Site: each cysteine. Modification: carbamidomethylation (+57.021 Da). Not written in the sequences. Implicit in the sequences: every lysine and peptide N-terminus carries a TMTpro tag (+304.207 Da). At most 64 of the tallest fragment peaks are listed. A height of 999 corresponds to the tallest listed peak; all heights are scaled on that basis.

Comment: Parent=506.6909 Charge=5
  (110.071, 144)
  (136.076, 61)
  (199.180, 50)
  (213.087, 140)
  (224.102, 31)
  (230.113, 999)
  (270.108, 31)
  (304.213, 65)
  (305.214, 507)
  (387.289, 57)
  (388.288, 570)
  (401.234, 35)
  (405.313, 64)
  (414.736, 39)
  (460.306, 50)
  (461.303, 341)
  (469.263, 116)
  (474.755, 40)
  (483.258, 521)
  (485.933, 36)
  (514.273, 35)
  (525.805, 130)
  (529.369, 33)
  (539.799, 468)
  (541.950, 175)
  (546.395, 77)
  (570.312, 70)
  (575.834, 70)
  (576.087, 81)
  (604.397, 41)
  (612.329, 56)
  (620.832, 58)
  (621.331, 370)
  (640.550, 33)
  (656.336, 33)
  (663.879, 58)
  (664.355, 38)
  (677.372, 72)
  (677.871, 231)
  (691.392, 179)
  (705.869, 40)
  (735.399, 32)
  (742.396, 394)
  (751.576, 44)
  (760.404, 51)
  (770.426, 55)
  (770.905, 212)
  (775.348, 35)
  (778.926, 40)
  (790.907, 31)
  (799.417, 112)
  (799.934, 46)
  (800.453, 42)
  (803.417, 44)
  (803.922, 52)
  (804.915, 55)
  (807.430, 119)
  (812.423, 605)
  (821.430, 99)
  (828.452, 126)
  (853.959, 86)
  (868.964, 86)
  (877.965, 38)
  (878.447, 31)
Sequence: ALSDHHIYLEGTLLKPN
P(correct): 99%
Mods: only the fixed ones
Calculated mass: 2528.4248 Da
Precursor error: -2.6 ppm
Explained intensity: 62%
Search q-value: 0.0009
Annotation:
ion	m/z
y2	230.113
b4	691.392
b5	828.452
b6^2	483.258
b7^2	539.799
b8^2	621.331
b9^2	677.871
b10^2	742.396
b11^2	770.905
b11^3	514.273
b12^2	821.430
b13^2	877.965
y2-17	213.087
b8-18^2	612.329
b12-18^2	812.423
b13-18^2	868.964
a5	800.453
internal LK	546.395
imm(H)	110.071
imm(Y)	136.076
intact tag	305.214

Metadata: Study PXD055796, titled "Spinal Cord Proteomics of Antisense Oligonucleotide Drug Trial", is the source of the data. Sample organism: Homo sapiens. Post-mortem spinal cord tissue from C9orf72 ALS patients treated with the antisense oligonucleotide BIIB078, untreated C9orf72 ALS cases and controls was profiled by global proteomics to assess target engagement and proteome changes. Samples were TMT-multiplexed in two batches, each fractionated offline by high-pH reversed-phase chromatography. Conditions of this sample: run type: fraction series; material: spinal cord tissue; extract: high-pH reversed-phase peptide fraction; fraction: 05. The proteins were cleaved with trypsin. Spectra were acquired by HCD fragmentation; the instrument was Orbitrap Astral.